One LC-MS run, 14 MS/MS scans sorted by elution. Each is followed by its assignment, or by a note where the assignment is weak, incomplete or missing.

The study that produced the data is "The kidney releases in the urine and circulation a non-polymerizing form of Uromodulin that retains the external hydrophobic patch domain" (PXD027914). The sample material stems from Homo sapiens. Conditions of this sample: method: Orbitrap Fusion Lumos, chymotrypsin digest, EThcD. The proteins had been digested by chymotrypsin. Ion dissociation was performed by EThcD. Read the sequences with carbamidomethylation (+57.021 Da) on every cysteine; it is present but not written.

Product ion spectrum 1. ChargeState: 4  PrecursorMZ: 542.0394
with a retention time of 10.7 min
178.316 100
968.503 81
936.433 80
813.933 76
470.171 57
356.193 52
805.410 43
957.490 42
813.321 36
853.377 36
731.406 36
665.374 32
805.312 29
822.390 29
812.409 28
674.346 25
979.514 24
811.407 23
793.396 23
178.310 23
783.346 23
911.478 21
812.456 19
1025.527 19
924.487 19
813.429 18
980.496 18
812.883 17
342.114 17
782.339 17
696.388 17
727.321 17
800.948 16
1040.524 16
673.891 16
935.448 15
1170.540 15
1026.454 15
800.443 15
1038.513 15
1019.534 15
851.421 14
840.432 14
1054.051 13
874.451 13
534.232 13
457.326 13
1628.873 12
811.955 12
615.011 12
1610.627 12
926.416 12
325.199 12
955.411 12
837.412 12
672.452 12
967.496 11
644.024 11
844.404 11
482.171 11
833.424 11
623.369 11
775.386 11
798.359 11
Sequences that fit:
#1 VHASPEHVVVTRNRRSSAY: 0.55
Fragment matches: 665.374 is c12^2+ | 1025.527 is z18^2+ | 696.388 is z12^2+ | 800.948 is c14^2+ M+1 | 800.443 is c14^2+ | 874.451 is c8 | 615.011 is c16^3+ | 325.199 is c3 | 837.412 is z7 | 644.024 is c17^3+ | 775.386 is c7

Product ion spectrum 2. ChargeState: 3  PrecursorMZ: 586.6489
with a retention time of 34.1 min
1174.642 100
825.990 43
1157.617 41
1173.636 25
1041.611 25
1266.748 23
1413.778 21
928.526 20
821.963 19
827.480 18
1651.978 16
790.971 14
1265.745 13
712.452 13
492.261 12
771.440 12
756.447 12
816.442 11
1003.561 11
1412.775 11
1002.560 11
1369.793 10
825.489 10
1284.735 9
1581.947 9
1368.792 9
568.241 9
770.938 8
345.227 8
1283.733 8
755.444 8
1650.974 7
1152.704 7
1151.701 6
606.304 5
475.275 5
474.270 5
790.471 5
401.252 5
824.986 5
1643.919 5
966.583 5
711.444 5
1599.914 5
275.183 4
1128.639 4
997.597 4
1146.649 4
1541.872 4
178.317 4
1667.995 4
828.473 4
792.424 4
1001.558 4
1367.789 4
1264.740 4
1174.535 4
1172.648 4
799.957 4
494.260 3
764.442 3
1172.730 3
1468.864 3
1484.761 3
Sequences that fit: no peptide assigned

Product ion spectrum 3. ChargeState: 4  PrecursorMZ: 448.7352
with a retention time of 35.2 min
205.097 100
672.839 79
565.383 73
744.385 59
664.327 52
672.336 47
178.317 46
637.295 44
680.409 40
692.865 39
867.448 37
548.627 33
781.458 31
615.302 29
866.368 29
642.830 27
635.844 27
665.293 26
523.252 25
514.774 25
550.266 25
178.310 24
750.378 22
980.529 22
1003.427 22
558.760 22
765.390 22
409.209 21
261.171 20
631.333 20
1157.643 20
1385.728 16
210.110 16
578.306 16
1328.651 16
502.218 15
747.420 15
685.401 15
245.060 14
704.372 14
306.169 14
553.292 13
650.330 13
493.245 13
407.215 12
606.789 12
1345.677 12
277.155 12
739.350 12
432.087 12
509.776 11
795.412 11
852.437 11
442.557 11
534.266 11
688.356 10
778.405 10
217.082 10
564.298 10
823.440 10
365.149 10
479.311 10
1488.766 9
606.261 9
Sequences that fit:
#1 IYDNNKRPSGIPDRF: 0.99
Explained intensity: 30% | Backbone bonds with an ion: 11 of 14 | Organism: Homo sapiens
Fragment matches: 744.385 is c13^2+ | 637.295 is c5 | 692.865 is z12^2+ | 548.627 is c14^3+ | 635.844 is z11^2+ | 523.252 is c4 | 514.774 is z9^2+ | 750.378 is z13^2+ | 765.390 is c6 | 409.209 is c3 | 631.333 is z5 | 1157.643 is z10+H | 1385.728 is z12+H | 704.372 is y6 | 306.169 is z2 | 553.292 is c9^2+ | 277.155 is b2 | 509.776 is c8^2+ | 534.266 is y4 | 688.356 is z6

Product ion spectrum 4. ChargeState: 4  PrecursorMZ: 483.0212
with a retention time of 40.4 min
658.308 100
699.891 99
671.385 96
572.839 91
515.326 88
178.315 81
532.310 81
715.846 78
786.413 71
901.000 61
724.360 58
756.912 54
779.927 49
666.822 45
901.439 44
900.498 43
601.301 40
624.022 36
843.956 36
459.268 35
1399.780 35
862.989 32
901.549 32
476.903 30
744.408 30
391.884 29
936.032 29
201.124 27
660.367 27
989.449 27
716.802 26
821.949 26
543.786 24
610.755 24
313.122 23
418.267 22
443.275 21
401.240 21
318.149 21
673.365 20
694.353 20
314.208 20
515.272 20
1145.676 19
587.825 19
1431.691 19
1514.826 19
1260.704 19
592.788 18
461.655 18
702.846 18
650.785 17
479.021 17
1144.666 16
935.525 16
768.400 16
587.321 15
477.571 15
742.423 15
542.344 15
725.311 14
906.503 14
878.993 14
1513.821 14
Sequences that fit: not identified

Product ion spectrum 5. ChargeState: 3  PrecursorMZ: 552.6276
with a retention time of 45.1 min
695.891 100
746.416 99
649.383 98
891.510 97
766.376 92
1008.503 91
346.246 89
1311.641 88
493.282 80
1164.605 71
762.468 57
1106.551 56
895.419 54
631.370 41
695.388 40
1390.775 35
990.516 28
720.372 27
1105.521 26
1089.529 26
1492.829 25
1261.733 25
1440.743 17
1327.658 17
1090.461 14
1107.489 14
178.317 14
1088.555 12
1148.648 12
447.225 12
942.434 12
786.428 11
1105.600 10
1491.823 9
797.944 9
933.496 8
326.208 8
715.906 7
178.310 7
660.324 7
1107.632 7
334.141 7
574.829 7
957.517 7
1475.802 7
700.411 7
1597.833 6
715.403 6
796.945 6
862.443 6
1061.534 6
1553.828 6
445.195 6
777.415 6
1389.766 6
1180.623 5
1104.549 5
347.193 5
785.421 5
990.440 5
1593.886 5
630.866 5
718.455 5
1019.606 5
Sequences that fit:
#1 SIKM[Oxidation]RLEKEIETY: 0.99
Explained intensity: 73% | Backbone bonds with an ion: 11 of 12 | Organism: Homo sapiens
Fragment matches: 695.891 is c11^2+ | 746.416 is c12^2+ | 649.383 is c5 | 891.510 is c7 | 766.376 is z6 | 1008.503 is z8 | 346.246 is c3 | 1311.641 is z10 | 493.282 is c4 | 1164.605 is z9 | 762.468 is c6 | 895.419 is z7 | 631.370 is c10^2+ | 1390.775 is c11 | 720.372 is z11^2+ | 1261.733 is c10 | 1440.743 is z11+H | 1327.658 is y10 | 1148.648 is c9 | 1491.823 is c12 | 574.829 is c9^2+ | 1553.828 is z12+H | 1389.766 is c11-H | 1180.623 is y9 | 1019.606 is c8

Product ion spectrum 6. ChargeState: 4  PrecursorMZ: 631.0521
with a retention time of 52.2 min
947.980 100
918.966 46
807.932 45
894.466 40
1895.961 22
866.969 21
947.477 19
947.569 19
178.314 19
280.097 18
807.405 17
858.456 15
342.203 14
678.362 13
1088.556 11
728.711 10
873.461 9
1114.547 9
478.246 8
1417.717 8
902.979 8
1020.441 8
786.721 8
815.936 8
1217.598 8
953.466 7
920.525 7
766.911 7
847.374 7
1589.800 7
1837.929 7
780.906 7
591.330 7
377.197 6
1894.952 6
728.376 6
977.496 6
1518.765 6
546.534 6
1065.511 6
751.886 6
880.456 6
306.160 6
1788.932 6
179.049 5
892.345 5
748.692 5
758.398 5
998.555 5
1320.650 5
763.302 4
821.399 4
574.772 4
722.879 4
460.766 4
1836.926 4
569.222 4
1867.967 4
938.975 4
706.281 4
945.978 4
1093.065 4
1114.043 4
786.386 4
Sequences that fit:
#1 DYASDHGEKKLISVDTEHSNIY: 0.90
Explained intensity: 16% | Backbone bonds with an ion: 13 of 21 | Organism: Homo sapiens
Fragment matches: 1114.547 is z20^2+ M+1 | 1020.441 is c9 | 786.721 is c21^3+ M+1 | 815.936 is z14^2+ | 953.466 is c17^2+ | 847.374 is z7 | 780.906 is c14^2+ | 977.496 is z17^2+ | 1065.511 is c19^2+ | 751.886 is z13^2+ | 880.456 is z15^2+ | 892.345 is c8 | 748.692 is c20^3+ | 763.302 is c7 | 821.399 is b15-NH3^2+ | 574.772 is c10^2+ | 569.222 is c5 | 706.281 is c6 | 1114.043 is z20^2+ | 786.386 is c21^3+

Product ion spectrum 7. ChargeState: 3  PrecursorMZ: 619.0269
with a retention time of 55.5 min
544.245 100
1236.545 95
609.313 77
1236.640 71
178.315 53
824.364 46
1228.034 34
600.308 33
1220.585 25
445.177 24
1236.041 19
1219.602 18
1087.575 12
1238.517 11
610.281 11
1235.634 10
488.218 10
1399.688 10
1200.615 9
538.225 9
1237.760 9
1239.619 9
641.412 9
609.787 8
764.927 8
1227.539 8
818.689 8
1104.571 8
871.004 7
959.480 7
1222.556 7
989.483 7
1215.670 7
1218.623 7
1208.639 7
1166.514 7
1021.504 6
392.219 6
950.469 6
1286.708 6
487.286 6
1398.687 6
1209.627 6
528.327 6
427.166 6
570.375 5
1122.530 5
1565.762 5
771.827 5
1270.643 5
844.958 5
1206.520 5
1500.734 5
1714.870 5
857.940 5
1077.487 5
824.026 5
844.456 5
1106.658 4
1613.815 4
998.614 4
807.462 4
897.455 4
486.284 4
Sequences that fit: unidentified

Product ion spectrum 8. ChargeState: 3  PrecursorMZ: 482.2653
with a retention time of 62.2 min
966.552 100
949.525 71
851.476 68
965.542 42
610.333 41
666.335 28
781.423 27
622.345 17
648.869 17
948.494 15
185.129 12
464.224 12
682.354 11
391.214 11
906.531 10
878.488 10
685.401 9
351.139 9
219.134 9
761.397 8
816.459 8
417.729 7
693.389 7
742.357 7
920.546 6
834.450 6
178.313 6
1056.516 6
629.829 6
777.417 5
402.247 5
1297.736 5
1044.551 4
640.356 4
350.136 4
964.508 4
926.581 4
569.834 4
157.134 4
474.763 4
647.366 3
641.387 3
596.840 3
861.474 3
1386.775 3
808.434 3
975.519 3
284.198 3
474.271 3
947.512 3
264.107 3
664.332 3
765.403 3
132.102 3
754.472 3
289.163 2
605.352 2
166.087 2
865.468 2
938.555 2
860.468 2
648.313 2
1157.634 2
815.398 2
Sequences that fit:
#1 RDISPVLKDPASF: 0.90
Explained intensity: 12% | Backbone bonds with an ion: 9 of 12 | Organism: Homo sapiens
Fragment matches: 648.869 is c12^2+ | 685.401 is c6 | 761.397 is z7 | 777.417 is y7 | 402.247 is c3 | 1044.551 is z10 | 640.356 is b12^2+ | 926.581 is c8 | 569.834 is c10^2+ | 596.840 is b11^2+ | 861.474 is z8+H | 664.332 is y6 | 289.163 is c2 | 605.352 is c11^2+ | 166.087 is y1 | 860.468 is z8 | 648.313 is z6 | 1157.634 is z11

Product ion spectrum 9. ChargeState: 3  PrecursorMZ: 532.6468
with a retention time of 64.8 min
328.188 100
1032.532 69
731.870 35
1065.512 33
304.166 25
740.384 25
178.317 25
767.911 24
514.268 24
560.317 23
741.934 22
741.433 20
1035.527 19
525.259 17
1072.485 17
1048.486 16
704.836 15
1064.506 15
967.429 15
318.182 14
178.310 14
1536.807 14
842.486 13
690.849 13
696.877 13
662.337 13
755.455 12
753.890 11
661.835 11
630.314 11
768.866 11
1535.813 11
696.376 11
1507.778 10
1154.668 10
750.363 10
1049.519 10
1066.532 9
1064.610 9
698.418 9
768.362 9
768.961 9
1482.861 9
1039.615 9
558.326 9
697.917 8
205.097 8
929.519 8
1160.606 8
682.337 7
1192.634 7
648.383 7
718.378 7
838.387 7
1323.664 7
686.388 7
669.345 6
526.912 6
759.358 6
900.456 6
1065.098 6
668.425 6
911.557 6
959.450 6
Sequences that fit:
#1 VLVDNQRSRLPVSL: 0.90
Explained intensity: 15% | Backbone bonds with an ion: 7 of 13 | Organism: Homo sapiens
Fragment matches: 741.934 is c13^2+ M+1 | 741.433 is c13^2+ | 842.486 is c7 | 755.455 is z7 | 1154.668 is z10+H | 698.418 is c12^2+ M+1 | 1039.615 is z9 | 558.326 is c5 | 697.917 is c12^2+ | 929.519 is c8 | 648.383 is c11^2+ | 686.388 is c6 | 668.425 is z6 | 911.557 is z8

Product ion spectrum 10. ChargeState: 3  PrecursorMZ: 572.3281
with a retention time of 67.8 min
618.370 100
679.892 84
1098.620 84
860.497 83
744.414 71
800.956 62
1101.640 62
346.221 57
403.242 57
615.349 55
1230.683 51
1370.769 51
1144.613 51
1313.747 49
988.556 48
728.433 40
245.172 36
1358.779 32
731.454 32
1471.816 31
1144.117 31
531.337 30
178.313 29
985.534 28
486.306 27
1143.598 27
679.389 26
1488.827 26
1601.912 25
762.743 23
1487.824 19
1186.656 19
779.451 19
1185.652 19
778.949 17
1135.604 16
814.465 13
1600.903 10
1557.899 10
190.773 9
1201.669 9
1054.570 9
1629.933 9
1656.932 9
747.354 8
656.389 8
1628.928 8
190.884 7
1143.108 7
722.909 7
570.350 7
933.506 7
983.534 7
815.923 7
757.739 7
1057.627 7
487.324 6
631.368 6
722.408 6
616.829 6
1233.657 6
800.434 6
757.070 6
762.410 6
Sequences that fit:
#1 ARTGKSIEQLEKELL: 0.99
Explained intensity: 76% | Backbone bonds with an ion: 13 of 14 | Organism: Homo sapiens
Fragment matches: 618.370 is c6 | 679.892 is c12^2+ | 1098.620 is z9 | 860.497 is c8 | 744.414 is y13^2+ | 800.956 is c14^2+ | 1101.640 is c10 | 346.221 is c3 | 403.242 is c4 | 615.349 is z5 | 1230.683 is c11 | 1370.769 is z12 | 1313.747 is z11 | 988.556 is c9 | 728.433 is z6 | 245.172 is c2 | 1358.779 is c12 | 731.454 is c7 | 1471.816 is z13 | 531.337 is c5 | 985.534 is z8 | 486.306 is z4 | 1488.827 is y13 M+1 | 1487.824 is y13 | 1186.656 is z10+H | 1185.652 is z10 | 814.465 is z14^2+ | 1600.903 is c14 | 1201.669 is y10 | 1629.933 is z14+H M+1 | 1628.928 is z14+H | 983.534 is y8-H2O | 631.368 is y5

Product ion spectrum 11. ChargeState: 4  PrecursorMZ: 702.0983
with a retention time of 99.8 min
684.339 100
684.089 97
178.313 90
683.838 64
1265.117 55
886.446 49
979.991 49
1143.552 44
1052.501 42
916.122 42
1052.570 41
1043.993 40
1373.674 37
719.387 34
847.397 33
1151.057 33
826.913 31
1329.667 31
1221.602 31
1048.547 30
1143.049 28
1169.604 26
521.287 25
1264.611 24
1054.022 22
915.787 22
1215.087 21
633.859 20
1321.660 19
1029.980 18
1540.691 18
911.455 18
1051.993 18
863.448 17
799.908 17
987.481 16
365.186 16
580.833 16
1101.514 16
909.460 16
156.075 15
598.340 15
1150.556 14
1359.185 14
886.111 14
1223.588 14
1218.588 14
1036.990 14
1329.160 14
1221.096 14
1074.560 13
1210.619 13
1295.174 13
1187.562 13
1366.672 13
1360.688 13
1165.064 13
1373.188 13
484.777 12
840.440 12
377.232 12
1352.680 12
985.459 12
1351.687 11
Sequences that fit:
#1 [Gln->pyro-Glu]-QCVDLHVISNDVCAQVHPQKVTKF: 0.25
Fragment matches: 1265.117 is c22^2+ | 886.446 is c23^3+ | 1329.667 is c23^2+ M+1 | 633.859 is z11^2+ | 1540.691 is c13 | 598.340 is z10^2+ | 1036.990 is c18^2+ | 1329.160 is c23^2+ | 1165.064 is c20^2+ | 484.777 is z8^2+

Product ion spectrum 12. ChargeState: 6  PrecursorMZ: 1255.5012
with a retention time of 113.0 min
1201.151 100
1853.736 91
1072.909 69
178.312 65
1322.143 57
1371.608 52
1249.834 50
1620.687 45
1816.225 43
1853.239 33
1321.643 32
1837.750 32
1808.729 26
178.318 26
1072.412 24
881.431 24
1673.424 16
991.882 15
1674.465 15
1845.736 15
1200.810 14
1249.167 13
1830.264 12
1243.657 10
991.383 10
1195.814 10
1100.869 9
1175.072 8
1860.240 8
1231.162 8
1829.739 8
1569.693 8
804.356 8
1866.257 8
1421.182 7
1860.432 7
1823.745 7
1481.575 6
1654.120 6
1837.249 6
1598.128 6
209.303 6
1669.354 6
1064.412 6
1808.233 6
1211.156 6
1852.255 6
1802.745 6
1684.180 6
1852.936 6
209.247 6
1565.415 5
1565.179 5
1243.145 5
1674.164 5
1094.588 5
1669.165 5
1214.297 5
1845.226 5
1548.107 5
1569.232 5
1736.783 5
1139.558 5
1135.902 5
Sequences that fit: not identified

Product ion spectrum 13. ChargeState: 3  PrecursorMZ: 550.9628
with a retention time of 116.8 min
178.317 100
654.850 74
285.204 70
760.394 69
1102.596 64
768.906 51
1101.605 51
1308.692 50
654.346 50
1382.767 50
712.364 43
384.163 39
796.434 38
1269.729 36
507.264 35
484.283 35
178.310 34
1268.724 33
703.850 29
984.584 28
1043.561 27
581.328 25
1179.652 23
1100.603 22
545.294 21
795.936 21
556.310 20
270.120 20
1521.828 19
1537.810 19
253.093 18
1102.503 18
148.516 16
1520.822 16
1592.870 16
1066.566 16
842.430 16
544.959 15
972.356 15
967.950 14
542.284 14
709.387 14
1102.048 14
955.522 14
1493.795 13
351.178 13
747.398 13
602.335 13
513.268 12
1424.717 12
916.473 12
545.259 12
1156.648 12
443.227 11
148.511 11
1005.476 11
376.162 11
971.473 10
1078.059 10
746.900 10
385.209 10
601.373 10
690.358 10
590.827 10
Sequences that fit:
#1 DHNKIQAIELEDLL: 0.98
Explained intensity: 39% | Backbone bonds with an ion: 9 of 13 | Organism: Homo sapiens
Fragment matches: 654.850 is c11^2+ | 760.394 is b13^2+ | 768.906 is c13^2+ | 1308.692 is c11 | 1382.767 is z12 | 712.364 is c12^2+ | 384.163 is c3 | 1269.729 is z11+H | 1268.724 is z11 | 703.850 is b12^2+ | 1043.561 is y9 | 1179.652 is c10 | 545.294 is precursor-H2O^3+ M+1 | 270.120 is c2 | 253.093 is b2 | 1066.566 is c9 | 544.959 is precursor-H2O^3+ | 602.335 is y5 | 1156.648 is y10

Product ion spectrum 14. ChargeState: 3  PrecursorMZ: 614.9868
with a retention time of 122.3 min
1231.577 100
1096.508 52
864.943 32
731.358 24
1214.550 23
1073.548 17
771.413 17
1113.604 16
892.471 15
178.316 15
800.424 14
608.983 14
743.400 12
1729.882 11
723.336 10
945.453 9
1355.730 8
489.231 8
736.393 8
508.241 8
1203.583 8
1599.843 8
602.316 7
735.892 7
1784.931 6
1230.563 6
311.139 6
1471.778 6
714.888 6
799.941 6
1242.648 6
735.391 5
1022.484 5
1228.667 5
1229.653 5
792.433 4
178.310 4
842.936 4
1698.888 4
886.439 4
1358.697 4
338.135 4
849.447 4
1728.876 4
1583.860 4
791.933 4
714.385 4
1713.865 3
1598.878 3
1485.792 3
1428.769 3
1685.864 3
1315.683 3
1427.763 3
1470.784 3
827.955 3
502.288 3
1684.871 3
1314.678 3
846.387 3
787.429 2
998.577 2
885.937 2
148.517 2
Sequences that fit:
#1 EDIGGLEDVKRELQEL: 0.99
Explained intensity: 47% | Backbone bonds with an ion: 15 of 15 | Organism: Homo sapiens
Fragment matches: 864.943 is c15^2+ | 731.358 is c7 | 1073.548 is c10 | 771.413 is z6 | 1113.604 is z9 | 800.424 is c14^2+ | 608.983 is precursor-H2O^3+ | 743.400 is y13^2+ | 945.453 is c9 | 1355.730 is z11 | 489.231 is c5 | 736.393 is c13^2+ | 1599.843 is c14 | 602.316 is c6 | 735.892 is z13^2+ M+1 | 1471.778 is c13 | 714.888 is y12^2+ | 799.941 is y14^2+ | 1242.648 is z10 | 735.391 is z13^2+ | 1229.653 is c11 | 792.433 is z14^2+ M+1 | 1698.888 is z15+H | 1358.697 is c12 | 849.447 is z15^2+ | 1728.876 is c15 | 1583.860 is z14+H | 791.933 is z14^2+ | 1598.878 is y14 | 1485.792 is y13 | 1428.769 is y12 | 1470.784 is z13+H | 502.288 is y4 | 846.387 is c8 | 787.429 is y6 | 998.577 is z8